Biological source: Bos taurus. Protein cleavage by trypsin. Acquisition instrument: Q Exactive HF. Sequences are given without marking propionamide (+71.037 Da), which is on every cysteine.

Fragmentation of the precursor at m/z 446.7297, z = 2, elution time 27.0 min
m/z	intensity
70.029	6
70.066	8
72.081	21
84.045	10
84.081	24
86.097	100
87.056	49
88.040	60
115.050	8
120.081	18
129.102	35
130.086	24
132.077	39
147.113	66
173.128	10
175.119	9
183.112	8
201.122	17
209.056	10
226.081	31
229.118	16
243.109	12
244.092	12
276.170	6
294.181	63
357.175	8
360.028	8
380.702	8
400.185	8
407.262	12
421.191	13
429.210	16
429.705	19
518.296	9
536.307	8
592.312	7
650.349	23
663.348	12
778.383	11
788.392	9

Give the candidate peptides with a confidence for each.
NQNELFK
Certainty: very high

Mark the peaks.
84.045: E-H2O immonium | 84.081: K-NH3 immonium | 86.097: L/I immonium | 87.056: a1 | 120.081: F immonium | 129.102: y1-H2O | 130.086: y1-NH3 | 147.113: y1 | 226.081: b2-NH3 | 243.109: b2 | 244.092: NE internal | 276.170: y2-H2O | 294.181: y2 | 357.175: NEL internal | 380.702: y6-H2O^2 | 407.262: y3 | 518.296: y4-H2O | 536.307: y4 | 650.349: y5

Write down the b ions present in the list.
b2.

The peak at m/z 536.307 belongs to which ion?
m/z 536.307 is due to y4, that is, the last 4 residues (ELFK), charge 1+.